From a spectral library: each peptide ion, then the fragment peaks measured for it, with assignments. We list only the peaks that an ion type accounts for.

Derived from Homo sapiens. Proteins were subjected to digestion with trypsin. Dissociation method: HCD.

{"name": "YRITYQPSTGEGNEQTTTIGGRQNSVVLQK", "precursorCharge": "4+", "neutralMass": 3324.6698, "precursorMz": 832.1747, "mass": [101.071, 136.075, 159.077, 257.162, 258.143, 275.172, 288.119, 388.255, 413.217, 534.306, 593.342, 593.841, 697.367, 700.399, 750.927, 801.452, 825.426, 834.420, 865.478, 921.498, 930.012, 987.027, 987.523, 1007.028, 1009.518, 1015.528, 1080.066, 1099.556, 1108.564, 1150.582, 1159.102, 1167.590, 1202.607, 1251.119, 1296.608], "int": [7, 10, 5, 4, 4, 8, 4, 6, 20, 9, 7, 7, 29, 15, 9, 25, 100, 20, 16, 8, 16, 6, 9, 9, 7, 29, 12, 6, 26, 9, 17, 5, 8, 19, 4], "annotation": ["Q immonium", "Y immonium", "TG internal", "y2-H2O", "y2-NH3", "y2", "TGE internal", "y3", "b6^2", "b4", "y11^2", "y11^2 M+1", "b5", "y13^2", "y14^2", "y15^2", "b6", "y24^3", "y16^2", "y17-NH3^2", "y17^2", "y18^2", "y18^2 M+1", "y19-NH3^2", "b8", "y19^2", "y20^2", "y21-H2O^2", "y21^2", "y22-NH3^2", "y22^2", "b10", "y23^2", "y24^2", "b11"]}
Assignment confidence: 0.99

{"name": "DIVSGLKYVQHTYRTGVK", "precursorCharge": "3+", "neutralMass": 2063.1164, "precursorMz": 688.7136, "mass": [101.071, 110.072, 129.103, 130.086, 136.076, 147.113, 201.124, 229.118, 545.289, 723.420, 824.457, 868.973, 961.509, 1089.570, 1188.651, 1351.700], "int": [10, 16, 100, 8, 11, 9, 45, 17, 1, 1, 5, 6, 5, 4, 2, 5], "annotation": ["Q immonium", "H immonium", "y1-H2O", "y1-NH3", "Y immonium", "y1", "a2", "b2", "y9^2", "y6", "y7", "y15^2", "y8", "y9", "y10", "y11"]}
Assignment confidence: 0.99